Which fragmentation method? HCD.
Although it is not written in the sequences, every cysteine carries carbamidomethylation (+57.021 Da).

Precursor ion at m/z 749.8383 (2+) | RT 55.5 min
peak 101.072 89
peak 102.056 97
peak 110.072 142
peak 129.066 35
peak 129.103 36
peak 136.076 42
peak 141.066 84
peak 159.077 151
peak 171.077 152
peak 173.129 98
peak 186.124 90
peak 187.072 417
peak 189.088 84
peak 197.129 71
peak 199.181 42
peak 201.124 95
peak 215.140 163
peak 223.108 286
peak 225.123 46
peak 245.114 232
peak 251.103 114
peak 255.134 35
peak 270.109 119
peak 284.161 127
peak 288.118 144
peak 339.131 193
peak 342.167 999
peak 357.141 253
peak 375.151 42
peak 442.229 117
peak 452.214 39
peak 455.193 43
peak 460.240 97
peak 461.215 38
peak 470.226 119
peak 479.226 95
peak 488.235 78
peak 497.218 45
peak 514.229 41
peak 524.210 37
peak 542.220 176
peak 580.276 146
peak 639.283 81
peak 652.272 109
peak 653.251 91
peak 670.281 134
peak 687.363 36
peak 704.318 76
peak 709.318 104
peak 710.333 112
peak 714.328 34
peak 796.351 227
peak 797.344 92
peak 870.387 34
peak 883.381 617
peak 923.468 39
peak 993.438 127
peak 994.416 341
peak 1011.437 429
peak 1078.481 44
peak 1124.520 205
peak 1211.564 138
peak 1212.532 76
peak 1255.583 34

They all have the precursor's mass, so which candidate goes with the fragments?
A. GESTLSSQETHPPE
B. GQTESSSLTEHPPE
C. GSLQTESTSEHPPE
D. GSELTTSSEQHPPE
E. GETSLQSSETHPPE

Choose E, GETSLQSSETHPPE.

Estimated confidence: confident
Interpreted peaks: 342.167 [y3] | 883.381 [y8] | 1011.437 [y9] | 187.072 [b2] | 994.416 [y9-NH3] | 357.141 [b4-H2O] | 245.114 [y2] | 796.351 [y7] | 1124.520 [y10] | 171.077 [int. TS-H2O] | 159.077 [a2] | 580.276 [y5] | 288.118 [b3] | 110.072 [imm H] | 1211.564 [y11] | 993.438 [y9-H2O] | 470.226 [b5-H2O] | 270.109 [b3-H2O] | 709.318 [y6] | 173.129 [int. SL-CO] | 102.056 [imm E] | 460.240 [a5] | 201.124 [int. SL] | 479.226 [y4] | 101.072 [imm Q] | 189.088 [int. TS] | 488.235 [b5] | 497.218 [y9-H2O^2+] | 455.193 [int. SETH] | 375.151 [b4] | 461.215 [y4-H2O]